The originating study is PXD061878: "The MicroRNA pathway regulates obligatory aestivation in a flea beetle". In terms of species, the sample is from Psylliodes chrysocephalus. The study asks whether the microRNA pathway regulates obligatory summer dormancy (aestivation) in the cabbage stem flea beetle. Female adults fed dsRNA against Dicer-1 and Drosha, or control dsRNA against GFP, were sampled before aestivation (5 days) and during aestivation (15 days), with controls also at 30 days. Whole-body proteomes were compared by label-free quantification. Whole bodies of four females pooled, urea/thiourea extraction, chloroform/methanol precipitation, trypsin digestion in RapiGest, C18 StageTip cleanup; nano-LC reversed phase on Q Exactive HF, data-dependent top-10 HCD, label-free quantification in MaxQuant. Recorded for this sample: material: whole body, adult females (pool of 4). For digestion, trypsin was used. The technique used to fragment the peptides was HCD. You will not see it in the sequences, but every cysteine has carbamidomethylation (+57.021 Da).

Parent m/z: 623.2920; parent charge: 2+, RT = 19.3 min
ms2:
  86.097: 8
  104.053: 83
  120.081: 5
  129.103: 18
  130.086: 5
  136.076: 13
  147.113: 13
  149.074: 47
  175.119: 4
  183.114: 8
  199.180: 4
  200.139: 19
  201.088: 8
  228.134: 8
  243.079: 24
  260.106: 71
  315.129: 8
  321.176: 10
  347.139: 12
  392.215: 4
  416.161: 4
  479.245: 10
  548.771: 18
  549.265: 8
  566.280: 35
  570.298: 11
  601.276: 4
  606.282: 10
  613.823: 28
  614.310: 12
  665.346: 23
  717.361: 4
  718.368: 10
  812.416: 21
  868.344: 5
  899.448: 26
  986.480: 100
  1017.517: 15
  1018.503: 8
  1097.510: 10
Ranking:
#1 MQSSFVSSASSK, probability 0.99
Molecular formula: C51H84N14O20S
Theoretical neutral mass: 1244.5707 Da
Bonds covered: 9 of 11
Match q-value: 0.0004
Protein match: Paramyosin (PSYICH_LOCUS13448, A0A9P0GJG3)
Taxon: Psylliodes chrysocephalus
Measured neutral mass: 1244.569 Da
Peak identities: 104.05 [immonium M], 120.08 [immonium F], 129.10 [y1-18], 130.09 [y1-17], 147.11 [y1], 243.08 [b2-17], 260.11 [b2], 321.18 [y3], 347.14 [b3], 392.22 [y4], 416.16 [b4-18], 479.25 [y5], 548.77 [y11-18(2+)], 549.27 [y11-17(2+)], 566.28 [y6], 665.35 [y7], 812.42 [y8], 899.45 [y9], 986.48 [y10], 1097.51 [y11-17]